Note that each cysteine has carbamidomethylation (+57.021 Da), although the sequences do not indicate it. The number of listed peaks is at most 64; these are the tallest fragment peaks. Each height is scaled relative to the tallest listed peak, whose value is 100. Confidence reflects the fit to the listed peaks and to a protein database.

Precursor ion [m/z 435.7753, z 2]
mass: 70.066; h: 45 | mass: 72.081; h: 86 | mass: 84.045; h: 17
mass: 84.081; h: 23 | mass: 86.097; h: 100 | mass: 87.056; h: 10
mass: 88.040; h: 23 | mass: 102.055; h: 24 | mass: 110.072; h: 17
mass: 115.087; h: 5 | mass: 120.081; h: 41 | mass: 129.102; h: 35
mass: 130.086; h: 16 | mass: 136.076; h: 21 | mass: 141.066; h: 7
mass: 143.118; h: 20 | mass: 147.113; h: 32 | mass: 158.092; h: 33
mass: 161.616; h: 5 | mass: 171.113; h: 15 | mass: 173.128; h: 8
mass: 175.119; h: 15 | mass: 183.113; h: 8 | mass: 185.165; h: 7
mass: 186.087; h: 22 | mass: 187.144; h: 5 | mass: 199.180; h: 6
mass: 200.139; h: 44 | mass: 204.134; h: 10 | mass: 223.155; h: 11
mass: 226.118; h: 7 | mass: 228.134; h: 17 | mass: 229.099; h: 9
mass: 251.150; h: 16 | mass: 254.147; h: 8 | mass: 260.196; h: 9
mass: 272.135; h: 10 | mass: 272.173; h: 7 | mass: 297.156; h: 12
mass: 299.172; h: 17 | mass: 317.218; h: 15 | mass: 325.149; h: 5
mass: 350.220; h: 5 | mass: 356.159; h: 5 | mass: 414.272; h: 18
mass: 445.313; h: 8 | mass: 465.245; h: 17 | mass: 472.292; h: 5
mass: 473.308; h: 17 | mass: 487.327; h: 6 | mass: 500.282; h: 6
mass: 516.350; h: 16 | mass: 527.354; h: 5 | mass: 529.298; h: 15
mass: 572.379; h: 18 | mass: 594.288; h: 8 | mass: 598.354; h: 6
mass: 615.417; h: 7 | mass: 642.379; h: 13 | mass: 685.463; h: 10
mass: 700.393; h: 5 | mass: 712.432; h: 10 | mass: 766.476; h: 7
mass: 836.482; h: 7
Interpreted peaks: y1 +K 147.113; y2 +G 204.134; y3 +L 317.218; y5 +GV 473.308; y6 +V 572.379; y7 +L 685.463; b2 +NA 186.087; b3 +L 299.172; y1-H2O 129.102; y1-NH3 130.086; a1 87.056; a2 158.092; Imm-V 72.081; Imm-K-NH3 84.081; Imm-L/I 86.097
Best match: NALVGVLGK (0.99)
Modifications: none
Elemental formula: C39H71N11O11
Calculated monoisotopic mass: 869.5335 Da
Precursor error: +3.0 ppm
Bonds covered: 6 of 8
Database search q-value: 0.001
Measured neutral mass: 869.536 Da
Order taken from the database: N1-A2, G5-V6

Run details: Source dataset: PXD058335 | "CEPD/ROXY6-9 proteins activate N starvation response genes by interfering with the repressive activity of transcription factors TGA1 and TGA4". Sample origin: Arabidopsis thaliana. Sample details: strain: Col-0; material: root; treatment: biotin 150 µM, 1 h; extract: streptavidin pull-down of biotinylated proteins. Proteolysis: trypsin. Acquired on Q Exactive HF. Fragments with a clear isotope pattern were recalculated as singly charged ions.